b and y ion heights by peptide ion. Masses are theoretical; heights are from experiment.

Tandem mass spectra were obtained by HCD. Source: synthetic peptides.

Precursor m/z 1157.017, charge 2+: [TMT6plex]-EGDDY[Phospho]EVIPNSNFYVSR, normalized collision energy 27
(175.119 | 130) y1
(262.151 | 110) y2
(359.213 | 190) b1
(361.219 | 70) y3
(416.234 | 40) b2
(524.283 | 70) y4
(531.261 | 350) b3
(646.288 | 320) b4
(671.351 | 40) y5
(785.394 | 30) y6
(872.426 | 40) y7
(889.318 | 30) b5
(986.469 | 20) y8
(1018.360 | 110) b6
(1083.522 | 1000) y9
(1196.606 | 150) y10
(1230.513 | 790) b8
(1295.674 | 50) y11
(1424.717 | 20) y12
(1667.746 | 70) y13
(1782.773 | 50) y14

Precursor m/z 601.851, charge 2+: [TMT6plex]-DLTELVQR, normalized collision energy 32
(175.119 | 1000) y1
(345.197 | 571) b1
(458.281 | 143) b2
(515.330 | 428) y4
(559.329 | 143) b3
(688.371 | 857) b4
(745.420 | 143) y6
(801.456 | 857) b5
(858.504 | 428) y7
(900.524 | 428) b6
(1028.583 | 143) b7

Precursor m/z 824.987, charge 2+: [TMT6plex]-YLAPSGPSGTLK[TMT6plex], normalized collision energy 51
(376.276 | 200) y1
(393.234 | 1000) b1
(489.360 | 70) y2
(506.318 | 300) b2
(577.355 | 100) b3
(590.407 | 30) y3
(647.429 | 30) y4
(734.461 | 30) y5
(831.514 | 20) y6
(975.567 | 10) y8

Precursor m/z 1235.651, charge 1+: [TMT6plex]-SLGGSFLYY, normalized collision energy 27
(317.202 | 70) b1
(430.286 | 140) b2
(487.308 | 90) b3
(544.329 | 80) b4
(631.361 | 210) b5
(778.430 | 520) b6
(891.514 | 1000) b7
(919.456 | 30) y8
(1054.577 | 880) b8

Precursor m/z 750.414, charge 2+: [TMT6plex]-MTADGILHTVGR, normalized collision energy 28
(175.119 | 160) y1
(232.140 | 40) y2
(331.209 | 60) y3
(361.211 | 400) b1
(432.257 | 80) y4
(462.258 | 130) b2
(533.295 | 110) b3
(534.789 | 120) b8(2+)
(569.315 | 160) y5
(570.312 | 60) y11(2+)
(585.313 | 150) b9(2+)
(634.847 | 70) b10(2+)
(648.322 | 1000) b4
(663.358 | 80) b11(2+)
(682.399 | 130) y6
(705.344 | 60) b5
(818.428 | 160) b6
(852.505 | 960) y8
(931.512 | 150) b7
(967.532 | 100) y9
(1038.569 | 100) y10
(1068.571 | 70) b8
(1139.617 | 210) y11
(1169.619 | 40) b9
(1325.708 | 50) b11

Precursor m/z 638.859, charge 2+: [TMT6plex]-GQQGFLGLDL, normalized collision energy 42
(132.102 | 120) y1
(247.129 | 240) y2
(287.192 | 70) b1
(415.250 | 200) b2
(543.309 | 250) b3
(600.330 | 1000) b4
(747.399 | 790) b5
(860.483 | 220) b6
(917.504 | 330) b7
(1145.615 | 20) b9

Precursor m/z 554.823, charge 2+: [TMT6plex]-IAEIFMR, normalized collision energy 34
(175.119 | 990) y1
(306.159 | 60) y2
(343.254 | 350) b1
(414.291 | 210) b2
(453.228 | 50) y3
(543.334 | 950) b3
(566.312 | 410) y4
(656.418 | 970) b4
(695.354 | 50) y5
(766.392 | 640) y6
(803.486 | 1000) b5
(934.527 | 380) b6

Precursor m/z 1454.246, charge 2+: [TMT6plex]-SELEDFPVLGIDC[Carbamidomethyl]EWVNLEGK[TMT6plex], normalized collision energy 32
(317.202 | 30) b1
(376.276 | 80) y1
(433.297 | 330) y2
(446.245 | 130) b2
(559.329 | 110) b3
(562.340 | 140) y3
(675.424 | 110) y4
(688.371 | 160) b4
(789.467 | 250) y5
(803.398 | 1000) b5
(888.535 | 150) y6
(950.467 | 530) b6
(979.516 | 30) y15(2+)
(1047.520 | 70) b7
(1074.615 | 100) y7
(1146.588 | 180) b8
(1203.657 | 30) y8
(1259.672 | 110) b9
(1316.694 | 60) b10
(1363.688 | 110) y9
(1429.778 | 50) b11
(1478.715 | 60) y10
(1544.805 | 30) b12
(1648.820 | 80) y12
(1958.026 | 30) y15

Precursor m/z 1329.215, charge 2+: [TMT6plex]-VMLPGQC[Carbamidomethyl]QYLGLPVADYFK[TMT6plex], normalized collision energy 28
(329.239 | 200) b1
(376.276 | 150) y1
(460.279 | 300) b2
(523.344 | 100) y2
(573.363 | 1000) b3
(670.416 | 30) b4
(686.407 | 440) y3
(727.437 | 40) b5
(801.434 | 90) y4
(855.496 | 100) b6
(872.472 | 130) y5
(971.540 | 20) y6
(1015.527 | 50) b7
(1043.037 | 350) y16(2+)
(1068.593 | 710) y7
(1099.579 | 80) y17(2+)
(1143.585 | 90) b8
(1165.100 | 40) y18(2+)
(1181.677 | 70) y8
(1238.698 | 260) y9
(1306.649 | 120) b9
(1351.782 | 100) y10
(1419.733 | 150) b10
(1476.754 | 60) b11
(1514.846 | 50) y11
(1589.838 | 210) b12
(1642.904 | 20) y12
(1785.959 | 20) b14
(1802.935 | 20) y13
(1972.023 | 30) b16

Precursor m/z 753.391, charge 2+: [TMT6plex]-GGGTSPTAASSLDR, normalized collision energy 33
(175.119 | 1000) y1
(287.192 | 100) b1
(290.146 | 30) y2
(344.213 | 60) b2
(401.235 | 60) b3
(403.230 | 20) y3
(490.262 | 40) y4
(502.282 | 130) b4
(577.294 | 50) y5
(589.314 | 240) b5
(648.331 | 30) y6
(719.368 | 30) y7
(787.415 | 80) b7
(820.416 | 10) y8
(858.452 | 90) b8
(917.469 | 110) y9
(929.489 | 80) b9
(1004.501 | 50) y10
(1016.521 | 40) b10
(1103.553 | 30) b11
(1105.548 | 20) y11
(1162.570 | 20) y12
(1216.637 | 20) b12
(1219.591 | 30) y13
(1331.664 | 160) b13

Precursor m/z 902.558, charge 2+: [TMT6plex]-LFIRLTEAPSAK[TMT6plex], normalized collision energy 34
(343.254 | 770) b1
(376.276 | 1000) y1
(447.313 | 260) y2
(490.323 | 820) b2
(534.345 | 100) y3
(551.845 | 30) b7(2+)
(587.363 | 30) b8(2+)
(601.359 | 40) y9(2+)
(603.407 | 420) b3
(631.398 | 970) y4
(657.901 | 70) y10(2+)
(679.406 | 50) b10(2+)
(702.435 | 540) y5
(731.435 | 20) y11(2+)
(759.508 | 270) b4
(831.477 | 120) y6
(932.525 | 180) y7
(973.640 | 70) b6
(1045.609 | 250) y8
(1102.682 | 700) b7
(1173.719 | 200) b8
(1314.794 | 30) y10
(1357.804 | 100) b10
(1428.841 | 120) b11
(1461.863 | 70) y11

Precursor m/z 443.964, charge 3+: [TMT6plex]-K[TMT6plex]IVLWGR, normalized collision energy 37
(175.119 | 490) y1
(232.140 | 90) y2
(294.218 | 400) b1(2+)
(350.760 | 490) b2(2+)
(400.294 | 1000) b3(2+)
(418.220 | 190) y3
(456.836 | 700) b4(2+)
(531.304 | 310) y4
(549.876 | 130) b5(2+)
(578.386 | 220) b6(2+)
(630.372 | 270) y5
(700.512 | 50) b2
(743.456 | 280) y6
(799.581 | 60) b3
(912.665 | 60) b4

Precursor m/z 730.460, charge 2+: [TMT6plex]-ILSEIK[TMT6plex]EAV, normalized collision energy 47
(118.086 | 10) y1
(343.254 | 1000) b1
(456.338 | 430) b2
(543.370 | 330) b3
(571.881 | 50) b6(2+)
(636.402 | 30) b7(2+)
(672.413 | 630) b4
(675.424 | 190) y4
(785.497 | 160) b5
(788.508 | 80) y5
(917.551 | 30) y6
(1004.583 | 40) y7
(1117.667 | 60) y8

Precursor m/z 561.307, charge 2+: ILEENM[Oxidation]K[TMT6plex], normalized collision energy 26
(227.175 | 920) b2
(356.218 | 350) b3
(376.276 | 800) y1
(448.223 | 1000) y5(2+)
(504.765 | 600) y6(2+)
(523.311 | 400) y2
(637.354 | 610) y3
(766.397 | 610) y4
(895.439 | 640) y5